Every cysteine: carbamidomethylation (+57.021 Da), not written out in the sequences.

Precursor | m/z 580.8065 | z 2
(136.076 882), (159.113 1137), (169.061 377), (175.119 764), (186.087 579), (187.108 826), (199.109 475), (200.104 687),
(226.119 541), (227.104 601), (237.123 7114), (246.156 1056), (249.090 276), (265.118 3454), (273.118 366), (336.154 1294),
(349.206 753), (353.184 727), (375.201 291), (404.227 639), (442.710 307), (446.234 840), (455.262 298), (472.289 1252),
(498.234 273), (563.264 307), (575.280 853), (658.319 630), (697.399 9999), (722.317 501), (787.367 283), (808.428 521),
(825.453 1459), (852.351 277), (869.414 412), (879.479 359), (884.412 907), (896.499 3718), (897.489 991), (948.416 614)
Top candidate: TYAQPQPTVR - almost certain, 99%
Modified residues: none | Error: -0.1 ppm | Matched intensity: 73% | Bond coverage: 5 of 9 | From protein: Chitin-binding type-2 domain-containing protein (RvY_08196-1, A0A1D1V4Z1)
Annotation:
136.076  Y immonium
175.119  y_1
199.109  internal PT
200.104  internal AQ
226.119  internal QP
237.123  a_2
265.118  b_2
336.154  b_3
349.206  y_6++
404.227  y_7-H2O++
455.262  y_4-NH3
472.289  y_4
697.399  y_6
808.428  y_7-NH3
825.453  y_7
869.414  b_8-H2O
879.479  y_8-NH3
896.499  y_8

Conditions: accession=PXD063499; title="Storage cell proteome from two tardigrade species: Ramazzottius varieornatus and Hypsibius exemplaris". Species in the dataset: Ramazzottius varieornatus and Hypsibius exemplaris. Sample details: material: storage cells; treatment: starved 48 h. Peptides were produced with trypsin as the protease. The mass spectrometer used was Orbitrap Exploris 480, with HCD as the fragmentation method.